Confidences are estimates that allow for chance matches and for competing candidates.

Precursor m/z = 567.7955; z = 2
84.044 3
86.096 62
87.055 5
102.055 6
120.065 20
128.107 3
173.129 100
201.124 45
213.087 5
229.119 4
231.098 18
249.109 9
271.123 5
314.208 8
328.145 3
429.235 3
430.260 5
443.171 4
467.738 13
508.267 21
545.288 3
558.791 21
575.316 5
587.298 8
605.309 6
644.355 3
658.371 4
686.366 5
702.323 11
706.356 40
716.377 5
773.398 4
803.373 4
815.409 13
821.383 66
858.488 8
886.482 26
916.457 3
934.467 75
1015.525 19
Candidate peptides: {"SLIDMRGIET": 0.99}
PTMs: none | Chemical formula: C47H83N13O17S | Calculated monoisotopic mass: 1133.5751 Da | Mass error: +1.2 ppm | Source protein: Structural maintenance of chromosomes protein 6 (SMC6, Q96SB8) | Residues the ladder does not order: S1-L2
Identified fragments: 84.044 is imm(E-H2O), 86.096 is imm(L/I), 102.055 is y1-H2O, 120.065 is y1, 173.129 is a2, 201.124 is b2, 229.119 is int. ID, 231.098 is y2-H2O, 249.109 is y2, 314.208 is b3, 429.235 is b4, 467.738 is y8^2+, 508.267 is b9^2+, 558.791 is precursor-H2O^2+, 575.316 is y5, 706.356 is y6, 716.377 is b6, 773.398 is b7, 803.373 is y7-H2O, 821.383 is y7, 858.488 is a8, 886.482 is b8, 916.457 is y8-H2O, 934.467 is y8, 1015.525 is b9

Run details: Material from Homo sapiens was analysed. Sample details: run type: fraction series; strain: SK-N-MC expressing HLA-A*02:01; material: cells; health: Ewing sarcoma; treatment: interferon gamma; dose: 100 IU/mL; time: 24 h; extract: HLA class I peptides (bb7.2 immunoprecipitation); fraction: 1. Protease treatment was omitted before the peptides were measured. How were the spectra acquired? On Orbitrap Fusion, using HCD.